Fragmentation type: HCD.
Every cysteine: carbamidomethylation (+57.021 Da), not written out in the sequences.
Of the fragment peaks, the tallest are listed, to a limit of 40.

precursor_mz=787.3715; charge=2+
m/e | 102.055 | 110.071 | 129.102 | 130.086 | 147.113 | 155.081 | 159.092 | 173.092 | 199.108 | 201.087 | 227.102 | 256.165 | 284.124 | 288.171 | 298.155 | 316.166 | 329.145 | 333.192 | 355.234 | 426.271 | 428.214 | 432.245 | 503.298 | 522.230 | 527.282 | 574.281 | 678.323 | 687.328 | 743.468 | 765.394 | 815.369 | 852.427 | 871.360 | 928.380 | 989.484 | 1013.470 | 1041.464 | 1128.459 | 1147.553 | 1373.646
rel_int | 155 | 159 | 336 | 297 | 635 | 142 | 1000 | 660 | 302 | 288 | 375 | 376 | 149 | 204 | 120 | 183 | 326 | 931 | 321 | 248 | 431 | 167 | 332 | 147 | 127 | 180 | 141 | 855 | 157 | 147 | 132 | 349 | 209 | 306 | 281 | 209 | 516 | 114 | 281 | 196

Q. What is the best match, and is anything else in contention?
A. {"AEPEGTHSFDGIWK": "99%"}

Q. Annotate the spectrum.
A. 147.11 [y1]; 333.19 [y2]; 503.30 [y4]; 765.39 [y6]; 852.43 [y7]; 989.48 [y8]; 1147.55 [y10]; 574.28 [y10(2+)]; 1373.65 [y12]; 687.33 [y12(2+)]; 201.09 [b2]; 1128.46 [b11]; 129.10 [y1-18]; 130.09 [y1-17]; 316.17 [y2-17]; 678.32 [y12-18(2+)]; 173.09 [a2]; 199.11 [internal-EP-28]; 227.10 [internal-EP]; 284.12 [internal-PEG]; 522.23 [internal-PEGTH]; 102.06 [imm(E)]; 110.07 [imm(H)]; 159.09 [imm(W)]

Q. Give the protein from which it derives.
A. Caveolin-1 (CAV1, Q03135), residues 73 to 86.

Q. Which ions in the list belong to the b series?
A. b2 and b11.